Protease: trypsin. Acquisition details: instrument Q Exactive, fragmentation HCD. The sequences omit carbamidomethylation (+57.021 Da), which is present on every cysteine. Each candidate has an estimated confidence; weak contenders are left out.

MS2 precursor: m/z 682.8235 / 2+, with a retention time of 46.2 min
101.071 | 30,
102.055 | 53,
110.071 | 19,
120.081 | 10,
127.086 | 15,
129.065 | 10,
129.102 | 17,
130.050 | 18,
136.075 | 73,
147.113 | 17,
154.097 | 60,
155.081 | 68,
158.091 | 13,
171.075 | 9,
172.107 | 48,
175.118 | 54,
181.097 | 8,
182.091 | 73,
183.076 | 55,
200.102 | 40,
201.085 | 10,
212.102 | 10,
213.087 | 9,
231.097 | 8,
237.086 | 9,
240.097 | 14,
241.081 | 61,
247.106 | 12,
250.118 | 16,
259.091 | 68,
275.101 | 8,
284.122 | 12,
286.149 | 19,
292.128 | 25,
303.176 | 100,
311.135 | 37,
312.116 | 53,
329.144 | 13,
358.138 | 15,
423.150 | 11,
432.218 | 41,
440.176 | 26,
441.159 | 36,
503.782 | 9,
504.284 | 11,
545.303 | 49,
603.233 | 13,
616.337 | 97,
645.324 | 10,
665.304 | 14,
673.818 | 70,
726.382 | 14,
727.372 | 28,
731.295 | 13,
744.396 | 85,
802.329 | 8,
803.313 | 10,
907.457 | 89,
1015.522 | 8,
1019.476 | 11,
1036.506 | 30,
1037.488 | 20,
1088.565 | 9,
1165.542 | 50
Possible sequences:
  QAEEYQALEQR (0.99)
Modifications: none; Elemental formula: C57H89N17O22; Matched intensity: 77%; Cleavages seen: 9 of 10; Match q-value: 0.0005; Observed mass: 1363.632 Da
Interpreted peaks: 101.071: a1 | 102.055: E immonium | 136.075: Y immonium | 158.091: y1-17 | 172.107: a2 | 175.118: y1 | 182.091: b2-18 | 183.076: b2-17 | 200.102: b2 | 201.085: internal-AE | 231.097: internal-EE-28 | 241.081: internal-EE-18 | 259.091: internal-EE | 286.149: y2-17 | 292.128: internal-YQ | 303.176: y2 | 311.135: b3-18 | 312.116: b3-17 | 329.144: b3 | 432.218: y3 | 440.176: b4-18 | 441.159: b4-17 | 545.303: y4 | 603.233: b5-18 | 616.337: y5 | 673.818: precursor-18^2 | 726.382: y6-18 | 727.372: y6-17 | 731.295: b6-18 | 744.396: y6 | 802.329: b7-18 | 803.313: b7-17 | 907.457: y7 | 1019.476: y8-17 | 1036.506: y8 | 1165.542: y9